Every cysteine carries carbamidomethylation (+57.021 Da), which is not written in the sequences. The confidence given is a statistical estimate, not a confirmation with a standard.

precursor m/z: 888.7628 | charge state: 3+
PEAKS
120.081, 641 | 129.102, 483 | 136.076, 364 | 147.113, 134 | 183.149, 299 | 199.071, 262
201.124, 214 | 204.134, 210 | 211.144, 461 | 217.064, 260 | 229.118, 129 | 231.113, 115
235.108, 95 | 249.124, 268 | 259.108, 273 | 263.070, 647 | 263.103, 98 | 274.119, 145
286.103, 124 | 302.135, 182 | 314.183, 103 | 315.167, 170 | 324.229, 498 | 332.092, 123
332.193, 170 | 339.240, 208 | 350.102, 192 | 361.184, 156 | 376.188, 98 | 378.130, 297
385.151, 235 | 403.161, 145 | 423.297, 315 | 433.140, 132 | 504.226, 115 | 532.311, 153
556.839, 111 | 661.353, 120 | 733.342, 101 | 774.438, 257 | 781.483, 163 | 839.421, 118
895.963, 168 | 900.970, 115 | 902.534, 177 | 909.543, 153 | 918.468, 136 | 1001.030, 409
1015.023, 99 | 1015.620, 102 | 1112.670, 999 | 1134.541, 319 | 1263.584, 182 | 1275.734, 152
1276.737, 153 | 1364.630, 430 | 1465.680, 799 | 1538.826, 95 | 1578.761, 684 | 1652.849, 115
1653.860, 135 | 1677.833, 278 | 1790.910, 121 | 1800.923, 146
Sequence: M(ox)DSTSVDIFDDFYPLKIESLQGK
How sure: 99%
Mods: oxidation on M1; Chemical formula: C119H182N26O41S; Cleavages seen: 13 of 22
Assignments:
- 147.113: y1
- 204.134: y2
- 332.193: y3
- 532.311: y5
- 661.353: y6
- 774.438: y7
- 902.534: y8
- 1015.620: y9
- 1112.670: y10
- 556.839: y10(2+)
- 1275.734: y11
- 1652.849: y14
- 263.070: b2
- 350.102: b3
- 129.102: y1-H2O
- 314.183: y3-H2O
- 315.167: y3-NH3
- 199.071: b2-CH4SO
- 286.103: b3-CH4SO
- 332.092: b3-H2O
- 433.140: b4-H2O
- 302.135: int. SVD
- 339.240: int. PLK
- 376.188: int. DIF
- 378.130: int. FDD
- 120.081: immonium F
- 136.076: immonium Y
- 1276.737: y11+i
- 1653.860: y14+i

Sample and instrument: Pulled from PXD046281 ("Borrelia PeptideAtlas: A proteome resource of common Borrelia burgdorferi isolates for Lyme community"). The sample was taken from Borreliella burgdorferi.